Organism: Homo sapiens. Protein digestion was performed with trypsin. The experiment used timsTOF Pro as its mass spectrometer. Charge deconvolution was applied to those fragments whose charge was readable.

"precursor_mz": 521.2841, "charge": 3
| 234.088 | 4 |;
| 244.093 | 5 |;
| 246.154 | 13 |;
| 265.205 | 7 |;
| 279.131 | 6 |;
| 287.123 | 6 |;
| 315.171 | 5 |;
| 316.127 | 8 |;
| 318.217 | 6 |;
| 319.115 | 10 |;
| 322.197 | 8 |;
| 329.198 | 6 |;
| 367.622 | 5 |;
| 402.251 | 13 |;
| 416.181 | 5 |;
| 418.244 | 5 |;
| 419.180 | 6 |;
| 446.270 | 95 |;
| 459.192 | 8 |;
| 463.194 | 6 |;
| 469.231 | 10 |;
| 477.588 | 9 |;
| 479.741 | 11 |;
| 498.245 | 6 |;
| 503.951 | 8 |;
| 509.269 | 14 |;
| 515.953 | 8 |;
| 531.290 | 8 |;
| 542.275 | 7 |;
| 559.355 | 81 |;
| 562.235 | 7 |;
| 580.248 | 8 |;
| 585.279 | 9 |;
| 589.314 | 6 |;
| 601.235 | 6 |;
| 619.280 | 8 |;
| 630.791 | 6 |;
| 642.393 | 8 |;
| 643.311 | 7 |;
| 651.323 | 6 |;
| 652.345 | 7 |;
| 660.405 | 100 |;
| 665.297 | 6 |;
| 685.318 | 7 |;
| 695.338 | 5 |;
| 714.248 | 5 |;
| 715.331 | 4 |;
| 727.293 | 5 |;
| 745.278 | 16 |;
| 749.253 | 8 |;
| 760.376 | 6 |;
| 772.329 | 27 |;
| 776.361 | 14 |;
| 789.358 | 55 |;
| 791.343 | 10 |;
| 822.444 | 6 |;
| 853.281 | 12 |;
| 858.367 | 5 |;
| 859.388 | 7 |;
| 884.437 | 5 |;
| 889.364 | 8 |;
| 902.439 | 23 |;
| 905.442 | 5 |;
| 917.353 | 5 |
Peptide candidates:
#1 IKGC[+57.0215]TDNLTLTVAR | high
Modified residues: carbamidomethylation on C4 | Elemental formula: C65H116N20O22S | Explained intensity: 52% | Cleavages seen: 5 of 13 | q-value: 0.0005 | Taxon: Homo sapiens | Observed mass: 1560.830 Da
Annotation:
| 234.088 | 4 | <unknown>;
| 244.093 | 5 | <unknown>;
| 246.154 | 13 | <y2>;
| 265.205 | 7 | <unknown>;
| 279.131 | 6 | <unknown>;
| 287.123 | 6 | <unknown>;
| 315.171 | 5 | <unknown>;
| 316.127 | 8 | <unknown>;
| 318.217 | 6 | <unknown>;
| 319.115 | 10 | <unknown>;
| 322.197 | 8 | <y6-NH3²⁺>;
| 329.198 | 6 | <unknown>;
| 367.622 | 5 | <unknown>;
| 402.251 | 13 | <unknown>;
| 416.181 | 5 | <unknown>;
| 418.244 | 5 | <unknown>;
| 419.180 | 6 | <unknown>;
| 446.270 | 95 | <y4>;
| 459.192 | 8 | <unknown>;
| 463.194 | 6 | <unknown>;
| 469.231 | 10 | <unknown>;
| 477.588 | 9 | <unknown>;
| 479.741 | 11 | <unknown>;
| 498.245 | 6 | <unknown>;
| 503.951 | 8 | <unknown>;
| 509.269 | 14 | <unknown>;
| 515.953 | 8 | <unknown>;
| 531.290 | 8 | <unknown>;
| 542.275 | 7 | <b5-H2O>;
| 559.355 | 81 | <y5>;
| 562.235 | 7 | <unknown>;
| 580.248 | 8 | <unknown>;
| 585.279 | 9 | <unknown>;
| 589.314 | 6 | <unknown>;
| 601.235 | 6 | <unknown>;
| 619.280 | 8 | <unknown>;
| 630.791 | 6 | <unknown>;
| 642.393 | 8 | <y6-H2O>;
| 643.311 | 7 | <unknown>;
| 651.323 | 6 | <unknown>;
| 652.345 | 7 | <unknown>;
| 660.405 | 100 | <y6>;
| 665.297 | 6 | <unknown>;
| 685.318 | 7 | <unknown>;
| 695.338 | 5 | <unknown>;
| 714.248 | 5 | <unknown>;
| 715.331 | 4 | <unknown>;
| 727.293 | 5 | <unknown>;
| 745.278 | 16 | <unknown>;
| 749.253 | 8 | <unknown>;
| 760.376 | 6 | <unknown>;
| 772.329 | 27 | <b7-NH3>;
| 776.361 | 14 | <unknown>;
| 789.358 | 55 | <b7>;
| 791.343 | 10 | <unknown>;
| 822.444 | 6 | <unknown>;
| 853.281 | 12 | <unknown>;
| 858.367 | 5 | <unknown>;
| 859.388 | 7 | <unknown>;
| 884.437 | 5 | <b8-H2O>;
| 889.364 | 8 | <unknown>;
| 902.439 | 23 | <b8>;
| 905.442 | 5 | <unknown>;
| 917.353 | 5 | <unknown>